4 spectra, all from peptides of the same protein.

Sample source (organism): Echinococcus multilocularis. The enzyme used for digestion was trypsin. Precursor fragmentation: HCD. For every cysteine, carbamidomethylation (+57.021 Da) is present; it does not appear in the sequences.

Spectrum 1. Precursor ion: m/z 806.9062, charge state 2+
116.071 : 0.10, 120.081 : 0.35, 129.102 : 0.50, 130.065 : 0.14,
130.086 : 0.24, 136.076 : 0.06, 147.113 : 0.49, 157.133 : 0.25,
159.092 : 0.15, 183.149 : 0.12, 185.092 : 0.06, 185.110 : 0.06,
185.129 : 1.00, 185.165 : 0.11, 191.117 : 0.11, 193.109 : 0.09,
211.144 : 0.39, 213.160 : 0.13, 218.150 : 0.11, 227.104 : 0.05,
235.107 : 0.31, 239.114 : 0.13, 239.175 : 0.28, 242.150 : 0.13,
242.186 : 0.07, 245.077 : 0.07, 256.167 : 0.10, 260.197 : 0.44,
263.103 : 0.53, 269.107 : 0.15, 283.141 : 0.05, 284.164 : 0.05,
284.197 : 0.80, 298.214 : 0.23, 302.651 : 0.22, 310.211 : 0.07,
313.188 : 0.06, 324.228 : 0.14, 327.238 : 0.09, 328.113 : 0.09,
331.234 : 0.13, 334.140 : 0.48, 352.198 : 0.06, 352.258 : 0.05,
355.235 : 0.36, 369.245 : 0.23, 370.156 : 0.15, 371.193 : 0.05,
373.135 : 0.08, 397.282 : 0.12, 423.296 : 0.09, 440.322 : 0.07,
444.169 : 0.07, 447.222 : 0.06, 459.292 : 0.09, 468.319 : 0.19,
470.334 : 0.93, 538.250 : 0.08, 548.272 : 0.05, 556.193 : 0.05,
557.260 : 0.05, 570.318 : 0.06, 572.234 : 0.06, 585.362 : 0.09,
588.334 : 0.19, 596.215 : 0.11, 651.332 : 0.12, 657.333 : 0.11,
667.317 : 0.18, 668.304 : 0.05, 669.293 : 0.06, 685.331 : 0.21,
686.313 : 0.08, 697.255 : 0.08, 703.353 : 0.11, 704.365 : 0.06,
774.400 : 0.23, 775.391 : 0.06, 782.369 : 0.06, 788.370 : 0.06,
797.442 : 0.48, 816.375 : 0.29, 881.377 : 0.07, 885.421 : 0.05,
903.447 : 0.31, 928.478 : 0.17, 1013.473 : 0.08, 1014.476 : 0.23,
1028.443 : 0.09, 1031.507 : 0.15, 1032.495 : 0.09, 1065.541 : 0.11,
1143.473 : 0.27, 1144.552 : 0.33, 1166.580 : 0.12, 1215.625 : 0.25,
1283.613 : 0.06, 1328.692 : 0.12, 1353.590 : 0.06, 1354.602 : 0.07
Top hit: DFALTHMPDDPLIK
Confidence: confident
Annotation: 470.334 = y4; 263.103 = b2; 129.102 = y1-H2O; 147.113 = y1; 334.140 = b3; 797.442 = y7; 260.197 = y2; 120.081 = imm F; 235.107 = a2; 816.375 = b7; 1143.473 = b10; 130.086 = y1-NH3; 685.331 = b6; 667.317 = b6-H2O; 928.478 = y8; 370.156 = internal THM; 324.228 = internal PLI; 1166.580 = y10; 651.332 = internal PDDPLI; 1065.541 = y9; 657.333 = a6; 328.113 = internal PDD; 585.362 = y5; 1028.443 = b9; 538.250 = internal PDDPL; 242.186 = y2-H2O; 352.198 = internal LTH; 572.234 = b10++; 447.222 = b4; 548.272 = b5; 668.304 = b12-H2O++
Probably co-isolated: LAVLALQEADEQLAK, 2+, precursor 806.45. Ions: 185.129 = b2; 218.150 = y2; 284.197 = b3; 331.234 = y3; 397.282 = b4; 459.292 = y4; 468.319 = b5; 588.334 = y5; 774.400 = y7; 903.447 = y8; 1031.507 = y9; 1215.625 = y11

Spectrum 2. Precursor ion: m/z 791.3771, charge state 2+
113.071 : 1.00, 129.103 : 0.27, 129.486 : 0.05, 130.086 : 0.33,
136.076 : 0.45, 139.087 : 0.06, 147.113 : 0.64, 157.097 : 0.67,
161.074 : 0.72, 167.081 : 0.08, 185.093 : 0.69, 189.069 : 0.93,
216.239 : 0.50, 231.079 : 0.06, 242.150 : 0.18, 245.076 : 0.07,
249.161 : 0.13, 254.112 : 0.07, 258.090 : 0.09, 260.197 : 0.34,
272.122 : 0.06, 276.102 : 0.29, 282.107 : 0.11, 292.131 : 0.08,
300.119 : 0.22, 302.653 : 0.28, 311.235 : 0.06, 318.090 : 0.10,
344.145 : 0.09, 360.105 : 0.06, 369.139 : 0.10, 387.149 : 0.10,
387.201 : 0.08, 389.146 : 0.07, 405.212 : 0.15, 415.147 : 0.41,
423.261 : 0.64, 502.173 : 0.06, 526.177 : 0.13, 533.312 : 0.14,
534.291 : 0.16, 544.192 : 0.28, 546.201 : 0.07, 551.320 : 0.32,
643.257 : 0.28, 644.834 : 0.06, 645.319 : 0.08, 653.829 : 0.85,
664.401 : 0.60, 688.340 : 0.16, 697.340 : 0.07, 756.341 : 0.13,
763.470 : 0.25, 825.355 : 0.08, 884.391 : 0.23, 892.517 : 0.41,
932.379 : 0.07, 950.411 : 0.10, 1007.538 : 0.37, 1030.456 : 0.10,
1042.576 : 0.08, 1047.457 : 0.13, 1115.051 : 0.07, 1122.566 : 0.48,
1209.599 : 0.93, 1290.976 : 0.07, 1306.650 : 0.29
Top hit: GMSPSDDEVLQYIK
Confidence: confident
Annotation: 189.069 = b2; 1209.599 = y10; 653.829 = y11++; 161.074 = a2; 185.093 = internal SP; 157.097 = internal SP-CO; 147.113 = y1; 423.261 = y3; 664.401 = y5; 1122.566 = y9; 136.076 = imm Y; 892.517 = y7; 415.147 = internal PSDD; 1007.538 = y8; 260.197 = y2; 130.086 = y1-NH3; 551.320 = y4; 1306.650 = y11; 276.102 = b3; 544.192 = internal PSDDE; 643.257 = internal PSDDEV; 129.103 = y1-H2O; 763.470 = y6; 300.119 = internal PSD; 242.150 = internal LQ; 534.291 = y4-NH3; 688.340 = y12-H2O++; 405.212 = internal LQY; 533.312 = y4-H2O; 282.107 = internal PSD-H2O; 318.090 = internal SDD; 387.149 = internal SPSD; 344.145 = internal DEV; 258.090 = b3-H2O; 167.081 = internal SP-H2O; 292.131 = internal QY; 645.319 = y11-NH3++; 254.112 = internal SPS-H2O; 245.076 = internal DE; 697.340 = y12++; 360.105 = internal DDE; 272.122 = internal SPS

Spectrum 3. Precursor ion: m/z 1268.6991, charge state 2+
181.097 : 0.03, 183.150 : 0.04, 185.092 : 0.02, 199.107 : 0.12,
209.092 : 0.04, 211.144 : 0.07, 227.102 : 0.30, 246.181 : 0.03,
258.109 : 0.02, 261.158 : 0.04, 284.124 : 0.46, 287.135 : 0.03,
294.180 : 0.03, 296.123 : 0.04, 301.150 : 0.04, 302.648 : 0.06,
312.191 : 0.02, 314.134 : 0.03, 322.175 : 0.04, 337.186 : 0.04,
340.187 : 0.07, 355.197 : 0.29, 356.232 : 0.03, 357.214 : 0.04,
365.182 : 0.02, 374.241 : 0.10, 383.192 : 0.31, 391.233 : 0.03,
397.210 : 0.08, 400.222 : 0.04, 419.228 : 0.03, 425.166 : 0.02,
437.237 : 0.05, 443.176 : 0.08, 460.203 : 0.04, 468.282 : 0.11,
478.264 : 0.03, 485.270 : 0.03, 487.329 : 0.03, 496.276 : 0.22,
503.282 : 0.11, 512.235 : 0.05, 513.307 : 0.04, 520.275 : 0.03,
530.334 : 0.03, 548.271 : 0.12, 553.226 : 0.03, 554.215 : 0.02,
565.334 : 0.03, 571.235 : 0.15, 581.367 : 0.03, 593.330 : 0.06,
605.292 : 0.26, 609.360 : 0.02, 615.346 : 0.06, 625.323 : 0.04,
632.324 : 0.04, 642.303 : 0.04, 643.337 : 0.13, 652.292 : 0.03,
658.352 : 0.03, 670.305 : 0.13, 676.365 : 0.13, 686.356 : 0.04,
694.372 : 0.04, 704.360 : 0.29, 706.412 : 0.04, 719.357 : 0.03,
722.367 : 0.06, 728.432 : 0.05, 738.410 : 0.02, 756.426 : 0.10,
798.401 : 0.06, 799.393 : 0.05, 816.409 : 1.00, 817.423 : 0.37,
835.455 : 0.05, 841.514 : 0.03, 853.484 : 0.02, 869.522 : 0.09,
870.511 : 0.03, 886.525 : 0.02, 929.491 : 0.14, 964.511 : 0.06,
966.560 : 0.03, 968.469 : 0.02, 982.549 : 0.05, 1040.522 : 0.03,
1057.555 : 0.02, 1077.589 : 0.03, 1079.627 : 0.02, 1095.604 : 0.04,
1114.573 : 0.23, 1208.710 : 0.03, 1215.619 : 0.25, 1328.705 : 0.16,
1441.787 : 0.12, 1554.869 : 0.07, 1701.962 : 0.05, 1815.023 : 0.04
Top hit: EPLPEGVLFLLLTGQIPSEEQVK
Confidence: confident
Annotation: 816.409 = y7; 284.124 = internal PEG; 383.192 = internal PEGV; 227.102 = b2; 704.360 = b7-H2O; 605.292 = b6-H2O; 1215.619 = y11; 1114.573 = y10; 496.276 = internal PEGVL; 1328.705 = y12; 571.235 = internal PSEEQ; 929.491 = y8; 670.305 = internal PSEEQV; 548.271 = b5-H2O; 199.107 = a2; 1441.787 = y13; 503.282 = y4; 374.241 = y3; 443.176 = internal PSEE; 397.210 = internal LPEG; 340.187 = b3; 1554.869 = y14; 211.144 = internal PL; 964.511 = b9-H2O; 593.330 = internal PLPEGV; 722.367 = b7; 798.401 = y7-H2O; 835.455 = b8; 437.237 = b4; 1095.604 = b10; 1815.023 = y16; 183.150 = internal PL-CO; 322.175 = b3-H2O; 357.214 = y3-NH3; 632.324 = y5; 694.372 = a7; 261.158 = internal LF; 209.092 = b2-H2O; 296.123 = internal PSE-H2O; 719.357 = y6; 419.228 = b4-H2O; 485.270 = y4-H2O; 487.329 = internal LFLL; 314.134 = internal PSE; 1077.589 = b10-H2O; 246.181 = y2; 356.232 = y3-H2O; 1040.522 = y9-NH3; 287.135 = internal TGQ; 312.191 = a3; 1057.555 = y9; 185.092 = internal PS; 258.109 = internal EQ

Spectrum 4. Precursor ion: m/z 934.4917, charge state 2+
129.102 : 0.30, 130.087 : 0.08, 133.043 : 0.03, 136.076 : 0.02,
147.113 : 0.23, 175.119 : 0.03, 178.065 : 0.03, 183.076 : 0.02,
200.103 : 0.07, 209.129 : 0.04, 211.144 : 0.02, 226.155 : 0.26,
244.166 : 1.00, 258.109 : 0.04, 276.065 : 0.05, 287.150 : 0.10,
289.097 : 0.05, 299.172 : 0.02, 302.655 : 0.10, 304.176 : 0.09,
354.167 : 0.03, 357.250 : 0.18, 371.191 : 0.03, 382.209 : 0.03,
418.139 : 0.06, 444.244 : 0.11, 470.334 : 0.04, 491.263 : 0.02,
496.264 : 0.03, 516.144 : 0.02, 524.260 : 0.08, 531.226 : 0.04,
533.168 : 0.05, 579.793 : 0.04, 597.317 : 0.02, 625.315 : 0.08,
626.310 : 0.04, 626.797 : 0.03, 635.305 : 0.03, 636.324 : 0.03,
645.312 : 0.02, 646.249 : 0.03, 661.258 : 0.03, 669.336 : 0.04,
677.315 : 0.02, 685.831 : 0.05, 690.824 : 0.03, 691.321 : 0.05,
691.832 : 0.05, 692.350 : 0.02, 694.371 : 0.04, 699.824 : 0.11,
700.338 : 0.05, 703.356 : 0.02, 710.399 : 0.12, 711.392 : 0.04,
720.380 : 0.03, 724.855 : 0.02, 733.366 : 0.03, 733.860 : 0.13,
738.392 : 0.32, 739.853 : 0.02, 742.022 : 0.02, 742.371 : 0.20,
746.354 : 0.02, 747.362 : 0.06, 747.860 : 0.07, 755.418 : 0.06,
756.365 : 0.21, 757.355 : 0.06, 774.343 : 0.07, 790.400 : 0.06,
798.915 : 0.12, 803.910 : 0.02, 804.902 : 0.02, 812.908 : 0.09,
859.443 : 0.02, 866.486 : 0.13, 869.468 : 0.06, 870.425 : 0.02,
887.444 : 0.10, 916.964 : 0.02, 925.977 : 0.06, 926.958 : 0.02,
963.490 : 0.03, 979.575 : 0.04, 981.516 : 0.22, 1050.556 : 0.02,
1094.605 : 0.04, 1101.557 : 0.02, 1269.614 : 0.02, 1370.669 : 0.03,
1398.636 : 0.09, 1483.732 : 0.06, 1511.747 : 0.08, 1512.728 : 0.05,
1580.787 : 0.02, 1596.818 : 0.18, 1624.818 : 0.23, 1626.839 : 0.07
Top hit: FRGYTIKDCQELLPK
Confidence: confident
Annotation: 244.166 = y2; 738.392 = b6; 129.102 = y1-H2O; 226.155 = y2-H2O; 147.113 = y1; 1624.818 = b13; 981.516 = b8; 756.365 = b12++; 1596.818 = a13; 357.250 = y3; 866.486 = b7; 710.399 = y6-NH3; 699.824 = b11++; 287.150 = b2-NH3; 812.908 = b13++; 1398.636 = b11; 304.176 = b2; 625.315 = b5; 1511.747 = b12; 130.087 = y1-NH3; 524.260 = b4; 747.860 = b12-NH3++; 1483.732 = a12; 747.362 = b12-H2O++; 418.139 = internal CQE; 925.977 = precursor-NH3++; 691.321 = b11-NH3++; 533.168 = internal DCQE; 289.097 = internal CQ; 276.065 = internal DC; 531.226 = internal CQEL; 626.310 = b10-H2O++; 470.334 = y4; 258.109 = internal QE; 371.191 = internal QEL; 690.824 = b11-H2O++; 635.305 = b10++; 133.043 = imm C(cam); 720.380 = b6-H2O; 626.797 = b10-NH3++; 496.264 = a4; 1269.614 = b10; 491.263 = b8++; 211.144 = internal LP; 597.317 = a5; 803.910 = b13-H2O++; 136.076 = imm Y

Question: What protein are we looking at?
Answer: Citrate synthase (EmuJ_001028500, A0A068YK77).

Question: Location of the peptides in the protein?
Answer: FRGYTIKDCQELLPK (94-108), EPLPEGVLFLLLTGQIPSEEQVK (114-136), GMSPSDDEVLQYIK (321-334), DFALTHMPDDPLIK (363-376).

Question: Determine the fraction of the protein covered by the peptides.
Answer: 14% (66 of 465 residues).